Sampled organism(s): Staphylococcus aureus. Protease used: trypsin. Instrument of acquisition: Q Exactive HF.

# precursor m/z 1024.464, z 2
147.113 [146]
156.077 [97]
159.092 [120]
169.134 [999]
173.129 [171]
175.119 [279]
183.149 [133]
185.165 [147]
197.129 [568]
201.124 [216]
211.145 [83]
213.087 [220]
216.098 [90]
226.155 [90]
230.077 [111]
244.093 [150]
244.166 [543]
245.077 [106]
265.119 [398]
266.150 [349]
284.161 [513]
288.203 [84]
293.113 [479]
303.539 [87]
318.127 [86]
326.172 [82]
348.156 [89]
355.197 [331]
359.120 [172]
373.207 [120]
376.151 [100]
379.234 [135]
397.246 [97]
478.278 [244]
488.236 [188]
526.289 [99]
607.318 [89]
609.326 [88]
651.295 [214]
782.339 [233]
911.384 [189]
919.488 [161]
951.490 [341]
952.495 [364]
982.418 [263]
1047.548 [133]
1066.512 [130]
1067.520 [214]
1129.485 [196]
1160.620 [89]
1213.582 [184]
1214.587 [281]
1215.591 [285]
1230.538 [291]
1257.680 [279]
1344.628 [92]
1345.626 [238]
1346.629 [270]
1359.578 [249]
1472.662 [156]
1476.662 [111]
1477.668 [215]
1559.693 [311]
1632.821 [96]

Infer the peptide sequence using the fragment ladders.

The precursor at m/z 1024.464 with charge 2+ has a neutral mass of 2046.913 Da.

y-ion series, C-terminus onward, starting at 19.018 (water plus a proton):
y1 147.113: +128.095 = K
y2 244.166: +97.053 = P
y3 373.207: +129.041 = E
y4 488.236: +115.029 = D
y5 651.295: +163.059 = Y
y6 782.339: +131.044 = M
y7 911.384: +129.045 = E
y8 982.418: +71.034 = A
y9 1129.485: +147.067 = F
y10 1230.538: +101.053 = T
y11 1359.578: +129.040 = E
y12 1472.662: +113.084 = L/I
y13 1559.693: +87.031 = S
Mass difference, last y ion to MH+: 488.23 = a stretch of undetermined residues

Starting from a proton (1.007), the b series reads from the N-terminus:
b2 293.113: +292.106 = a gap that fits E + Y (order open)
b(n) 1066.512: +773.399 = a stretch of undetermined residues

Across the two ladders, b 293.113 to the complement of y 1559.693: 196.12 = a gap that fits P + V (order open)

The steps fix [gap 292.106][gap 196.12]SLETFAEMYDEPK, where a mass stands for residues that they leave open. L is written for L/I.

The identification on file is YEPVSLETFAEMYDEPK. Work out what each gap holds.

The gap of 292.106 is YE, calculated 292.106.
The gap of 196.12 is PV, calculated 196.121.
Calculated mass 2046.913 Da; observed 2046.913 Da.

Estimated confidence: very strong
Annotation:
y1	147.11
y2	244.17
y3	373.21
y4	488.24
y5	651.30
y6	782.34
y7	911.38
y8	982.42
y9	1129.49
y10	1230.54
y11	1359.58
y12	1472.66
y13	1559.69
b2	293.11
b9	1066.51
y2-18	226.16
y3-18	355.20
a2	265.12
PVS-18 internal	266.15
PVS internal	284.16
EPV internal	326.17
FAE internal	348.16
PVSL internal	397.25
PVSLE internal	526.29
Probable co-eluting peptide: VLDNEMMFDGSSIEGFVR [z=2] - y1 175.12, y4 478.28, y5 607.32, y9 951.49, y11 1213.58, y12 1344.63